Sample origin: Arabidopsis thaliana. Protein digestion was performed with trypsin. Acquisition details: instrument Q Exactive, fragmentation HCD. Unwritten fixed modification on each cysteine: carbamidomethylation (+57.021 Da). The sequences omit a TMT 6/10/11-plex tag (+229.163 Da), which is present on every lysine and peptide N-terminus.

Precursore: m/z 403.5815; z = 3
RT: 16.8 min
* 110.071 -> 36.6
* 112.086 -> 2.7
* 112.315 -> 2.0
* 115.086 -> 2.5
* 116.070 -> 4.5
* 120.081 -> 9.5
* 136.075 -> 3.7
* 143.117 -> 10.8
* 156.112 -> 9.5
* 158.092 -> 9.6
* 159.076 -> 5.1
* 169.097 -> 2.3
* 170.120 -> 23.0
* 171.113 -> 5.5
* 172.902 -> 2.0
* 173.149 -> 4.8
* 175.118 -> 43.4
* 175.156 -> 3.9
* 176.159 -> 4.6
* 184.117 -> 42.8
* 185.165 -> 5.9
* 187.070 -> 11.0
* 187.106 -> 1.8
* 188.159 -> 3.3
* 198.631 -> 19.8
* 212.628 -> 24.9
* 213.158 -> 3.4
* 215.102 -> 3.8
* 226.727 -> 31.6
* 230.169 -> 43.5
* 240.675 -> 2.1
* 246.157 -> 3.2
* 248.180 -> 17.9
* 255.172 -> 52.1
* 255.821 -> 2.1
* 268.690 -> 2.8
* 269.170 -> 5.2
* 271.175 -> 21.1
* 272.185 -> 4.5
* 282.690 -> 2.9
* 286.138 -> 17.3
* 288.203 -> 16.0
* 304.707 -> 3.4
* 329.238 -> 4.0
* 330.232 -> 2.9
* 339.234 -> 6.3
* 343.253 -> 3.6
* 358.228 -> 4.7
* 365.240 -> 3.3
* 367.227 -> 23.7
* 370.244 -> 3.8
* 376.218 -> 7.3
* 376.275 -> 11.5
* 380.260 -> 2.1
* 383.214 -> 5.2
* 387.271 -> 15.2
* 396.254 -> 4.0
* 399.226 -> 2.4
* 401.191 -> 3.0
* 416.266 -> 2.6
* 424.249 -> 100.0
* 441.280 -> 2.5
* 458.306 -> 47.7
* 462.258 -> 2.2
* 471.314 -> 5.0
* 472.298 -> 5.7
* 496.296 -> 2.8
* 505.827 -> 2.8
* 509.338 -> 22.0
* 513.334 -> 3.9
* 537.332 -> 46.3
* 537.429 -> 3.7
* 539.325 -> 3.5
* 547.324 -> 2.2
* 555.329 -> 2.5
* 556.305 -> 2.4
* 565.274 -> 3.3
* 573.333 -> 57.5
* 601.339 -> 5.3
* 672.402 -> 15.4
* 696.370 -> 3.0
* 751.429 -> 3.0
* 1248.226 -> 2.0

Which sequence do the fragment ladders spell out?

Precursor m/z = 403.5815, charge = 3+, neutral mass = 1207.723 Da.

y series, C-terminal end first, starting from the mass of water plus a proton (19.018):
y1 175.118: +156.100 = R
y2 288.203: +113.085 = L/I
y3 387.271: +99.068 = V
y4 458.306: +71.035 = A
y5 573.333: +115.027 = D
y6 672.402: +99.069 = V
Spacing between the final y ion and MH+: 536.33 = an open gap

Starting from a proton (1.007), the b series reads from the N-terminus:
b1 367.227: +366.220 = H with the terminal +229.16
b2 424.249: +57.022 = G
b3 537.332: +113.083 = L/I
b5 751.429: +214.097 = a mass that would fit D + V

Matched peptide: HGLVDAVIR. Calculated mass: 1207.724 Da. These steps cannot tell L from I.

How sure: 0.99
Marked peaks:
110.071 imm. H
112.086 imm. R-17
143.117 int GL-28
158.092 y1-17
159.076 int DA-28
171.113 int GL
175.118 y1
184.117 b1^2+
185.165 int LV-28
187.070 int DA
187.106 int VD-28
212.628 b2^2+
213.158 int LV
215.102 int VD
230.169 intact tag
269.170 b3^2+
271.175 y2-17
286.138 int VDA
288.203 y2
339.234 a1
367.227 b1
370.244 y3-17
376.218 b5^2+
387.271 y3
396.254 a2
399.226 int LVDA
424.249 b2
441.280 y4-17
458.306 y4
509.338 a3
537.332 b3
556.305 y5-17
573.333 y5
672.402 y6
751.429 b5